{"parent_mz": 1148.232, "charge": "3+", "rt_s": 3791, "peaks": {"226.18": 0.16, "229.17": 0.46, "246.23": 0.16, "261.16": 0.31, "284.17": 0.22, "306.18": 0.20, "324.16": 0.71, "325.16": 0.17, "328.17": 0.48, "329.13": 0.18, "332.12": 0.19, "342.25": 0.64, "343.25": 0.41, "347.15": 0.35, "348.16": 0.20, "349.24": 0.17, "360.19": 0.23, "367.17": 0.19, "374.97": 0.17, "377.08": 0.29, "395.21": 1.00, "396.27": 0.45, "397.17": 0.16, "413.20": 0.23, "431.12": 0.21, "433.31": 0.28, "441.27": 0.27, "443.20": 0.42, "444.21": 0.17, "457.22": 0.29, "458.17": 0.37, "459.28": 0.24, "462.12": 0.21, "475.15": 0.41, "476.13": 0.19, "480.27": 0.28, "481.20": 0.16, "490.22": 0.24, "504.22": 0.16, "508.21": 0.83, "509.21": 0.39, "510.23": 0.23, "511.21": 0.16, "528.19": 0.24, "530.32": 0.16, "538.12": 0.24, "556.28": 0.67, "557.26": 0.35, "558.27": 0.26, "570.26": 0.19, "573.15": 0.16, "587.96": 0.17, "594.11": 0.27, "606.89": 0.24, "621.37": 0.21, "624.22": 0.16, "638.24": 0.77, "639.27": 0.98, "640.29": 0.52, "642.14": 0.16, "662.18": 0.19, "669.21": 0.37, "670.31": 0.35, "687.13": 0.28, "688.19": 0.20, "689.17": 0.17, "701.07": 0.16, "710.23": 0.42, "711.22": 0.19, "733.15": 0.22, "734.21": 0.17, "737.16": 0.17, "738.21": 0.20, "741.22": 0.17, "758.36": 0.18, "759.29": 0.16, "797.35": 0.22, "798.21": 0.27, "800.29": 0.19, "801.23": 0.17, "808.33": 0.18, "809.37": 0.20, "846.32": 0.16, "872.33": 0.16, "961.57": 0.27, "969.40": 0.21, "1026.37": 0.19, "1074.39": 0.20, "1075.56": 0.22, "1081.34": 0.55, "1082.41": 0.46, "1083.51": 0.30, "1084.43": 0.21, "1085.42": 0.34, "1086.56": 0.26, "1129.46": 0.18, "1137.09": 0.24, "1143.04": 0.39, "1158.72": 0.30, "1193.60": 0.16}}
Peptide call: EGHAIMAGTFLGEFAESTPWVHLDIAGTATANK, high
PTMs: none
Formula: C154H232N40O48S
Calculated monoisotopic mass: 3441.6663 Da
Cleavages seen: 12 of 32
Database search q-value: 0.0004
From protein: Probable cytosol aminopeptidase (pepA, O32106)
Protein positions: 436-468
Fragment assignments:
ion	m/z
y2	261.16
y3	332.12
y4	433.31
y5	504.22
y9	846.32
y10	961.57
y21 2+	1129.46
b3	324.16
b4	395.21
b5	508.21
b6	639.27
b7	710.23
y12-H2O	1193.60
b5-H2O	490.22
a5	480.27
a4 or y8 2+	367.17
b5 13C	509.21
b6 13C	640.29
b7 13C	711.22

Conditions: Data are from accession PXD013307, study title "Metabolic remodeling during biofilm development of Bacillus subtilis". Organism(s): Bacillus subtilis subsp. subtilis NCIB 3610 = ATCC 6051 = DSM 10. Sample conditions: strain: NCIB 3610; material: pellicle biofilm cells; time: 28 h. Proteolysis: trypsin. For these spectra the fragmentation method was HCD. The fragment scans are low resolution (about ±0.5 m/z).